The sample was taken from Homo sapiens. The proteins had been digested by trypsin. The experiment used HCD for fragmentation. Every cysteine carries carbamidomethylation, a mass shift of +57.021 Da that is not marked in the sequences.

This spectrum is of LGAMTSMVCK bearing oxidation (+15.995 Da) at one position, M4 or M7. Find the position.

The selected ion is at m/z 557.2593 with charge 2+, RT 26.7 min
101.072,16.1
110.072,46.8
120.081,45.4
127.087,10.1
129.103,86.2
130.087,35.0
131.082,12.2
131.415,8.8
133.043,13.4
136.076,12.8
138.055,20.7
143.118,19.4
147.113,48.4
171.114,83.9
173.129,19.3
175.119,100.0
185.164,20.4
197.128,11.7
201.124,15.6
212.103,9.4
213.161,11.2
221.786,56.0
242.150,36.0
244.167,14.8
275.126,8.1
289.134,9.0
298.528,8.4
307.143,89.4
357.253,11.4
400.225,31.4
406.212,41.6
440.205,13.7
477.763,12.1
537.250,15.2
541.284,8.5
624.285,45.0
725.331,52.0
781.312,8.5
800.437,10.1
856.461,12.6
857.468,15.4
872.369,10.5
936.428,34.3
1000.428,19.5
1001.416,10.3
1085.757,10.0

Judged by y4 at 537.250, y5 at 624.285 and y6 at 725.331, the fit is to M4 and not to M7. The modification lies on M4, hence LGAM[+15.9949]TSMVCK.

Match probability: 0.99
Fragment ions:
m/z 147.113: y1
m/z 307.143: y2
m/z 406.212: y3
m/z 537.250: y4
m/z 624.285: y5
m/z 725.331: y6
m/z 872.369: y7
m/z 1000.428: y9
m/z 171.114: b2
m/z 242.150: b3
m/z 129.103: y1-H2O
m/z 130.087: y1-NH3
m/z 289.134: y2-H2O
m/z 936.428: y9-CH4SO
m/z 143.118: a2
m/z 133.043: C(cam) immonium